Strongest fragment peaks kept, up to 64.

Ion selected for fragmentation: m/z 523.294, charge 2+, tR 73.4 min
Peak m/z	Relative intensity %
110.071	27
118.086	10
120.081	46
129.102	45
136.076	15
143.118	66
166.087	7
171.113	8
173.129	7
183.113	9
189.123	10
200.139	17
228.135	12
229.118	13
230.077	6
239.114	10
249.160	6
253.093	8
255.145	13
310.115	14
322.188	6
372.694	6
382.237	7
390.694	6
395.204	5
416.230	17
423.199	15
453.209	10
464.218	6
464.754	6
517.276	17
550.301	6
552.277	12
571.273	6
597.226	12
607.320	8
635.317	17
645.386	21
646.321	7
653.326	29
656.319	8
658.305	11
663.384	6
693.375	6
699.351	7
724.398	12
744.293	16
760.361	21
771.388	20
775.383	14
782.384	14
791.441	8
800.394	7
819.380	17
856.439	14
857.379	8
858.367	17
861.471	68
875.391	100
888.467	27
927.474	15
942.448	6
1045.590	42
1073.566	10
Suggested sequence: ALHDLLQHV - very strong
Elemental formula: C47H76N14O13 | Source protein: Talin-2 (TLN2, Q9Y4G6) | Measured neutral mass: 1044.573 Da
Peak identities: 110.071 [Imm-H], 118.086 [y1], 255.145 [y2], 322.188 [b3], 464.754 [b8^2+], 550.301 [b5], 663.384 [b6], 724.398 [y6], 791.441 [b7]
Another precursor seems to contribute: GLDNETHFL (2+), giving 171.113 [b2], 416.230 [y3], 517.276 [y4], 646.321 [y5], 760.361 [y6], 875.391 [y7]

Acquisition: Sample: Homo sapiens. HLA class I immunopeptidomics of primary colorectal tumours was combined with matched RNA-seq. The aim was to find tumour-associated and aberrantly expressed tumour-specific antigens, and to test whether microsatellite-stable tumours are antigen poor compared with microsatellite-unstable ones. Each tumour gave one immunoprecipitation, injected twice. Experimental condition: material: primary tumor tissue (colon); clinical group: colorectal adenocarcinoma; extract: HLA class I peptides (W6/32 immunoprecipitation). A protease was not used on the sample before the peptides were measured. Acquisition was done on Orbitrap Ascend.